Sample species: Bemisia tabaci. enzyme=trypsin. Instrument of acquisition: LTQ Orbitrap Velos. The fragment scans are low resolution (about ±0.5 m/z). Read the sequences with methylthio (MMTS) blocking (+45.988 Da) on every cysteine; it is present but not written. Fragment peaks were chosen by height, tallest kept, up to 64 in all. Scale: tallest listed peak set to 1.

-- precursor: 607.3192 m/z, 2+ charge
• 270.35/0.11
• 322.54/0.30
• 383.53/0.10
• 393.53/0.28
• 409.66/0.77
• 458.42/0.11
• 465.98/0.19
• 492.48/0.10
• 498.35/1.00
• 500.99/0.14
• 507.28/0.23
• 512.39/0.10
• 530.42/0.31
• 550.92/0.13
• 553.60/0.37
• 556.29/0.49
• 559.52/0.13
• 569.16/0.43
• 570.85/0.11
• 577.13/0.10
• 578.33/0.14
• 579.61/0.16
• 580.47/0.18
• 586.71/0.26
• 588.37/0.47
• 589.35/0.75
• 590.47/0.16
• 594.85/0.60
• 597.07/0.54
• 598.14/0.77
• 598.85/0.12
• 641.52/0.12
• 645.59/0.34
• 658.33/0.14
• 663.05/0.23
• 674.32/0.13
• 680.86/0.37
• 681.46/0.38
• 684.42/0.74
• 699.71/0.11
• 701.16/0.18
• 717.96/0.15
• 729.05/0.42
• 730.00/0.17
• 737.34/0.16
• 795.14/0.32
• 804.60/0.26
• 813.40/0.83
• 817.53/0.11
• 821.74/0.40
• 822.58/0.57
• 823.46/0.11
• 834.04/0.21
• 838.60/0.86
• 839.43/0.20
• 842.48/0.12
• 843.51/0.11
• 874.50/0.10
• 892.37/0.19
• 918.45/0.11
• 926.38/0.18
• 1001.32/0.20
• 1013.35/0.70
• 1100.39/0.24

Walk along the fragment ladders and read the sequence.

The uncharged mass of the precursor at m/z 607.3192 (2+) is 1212.624 Da.

y series (read from the C-terminus; start 19.018, water plus a proton):
y? 393.53: +374.51 = an unresolved gap
y? 556.29: +162.76 = Y
y? 684.42: +128.13 = K/Q
y? 813.40: +128.98 = E
y? 926.38: +112.98 = L/I
y? 1013.35: +86.97 = S
Remaining mass between the last y ion and MH+: 200.28 = a gap that may be A + E, or L/I + S, or T + V (this step gives no order)

b series, read from the N-terminus, starting from a proton (1.007):
b? 530.42: +529.41 = an unresolved gap
b? 658.33: +127.91 = K/Q
b? 892.37: +234.04 = a gap that may be A + Y, or F + S, or H + P, or M(+15.99) + S (this step gives no order)
Taking water and the last b ion from MH+ leaves 303.25 = a gap that may be F + R, or M(+15.99) + R (this step gives no order)

Between the cleavages of b 892.37 and y 393.53, by the precursor mass: 71.26 = A

Partial sequence: (200.28 Da)SLE(K/Q)YA(303.25 Da). I and L are not distinguished.

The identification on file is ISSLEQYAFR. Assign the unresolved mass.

200.28: IS, 200.116 by calculation
303.25: FR, 303.170 by calculation
The peptide's calculated mass is 1212.614 Da.

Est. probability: 90%
Ions assigned: b3-H2O (270.35), y3 (393.53), b5-H2O (512.39), b5 (530.42), y9^2 (550.92), y4 (556.29), prec-H2O^2 (598.14), b6 (658.33), y5 (684.42), y6 (813.40), b8-H2O (874.50), b8 (892.37), y7 (926.38), y8 (1013.35)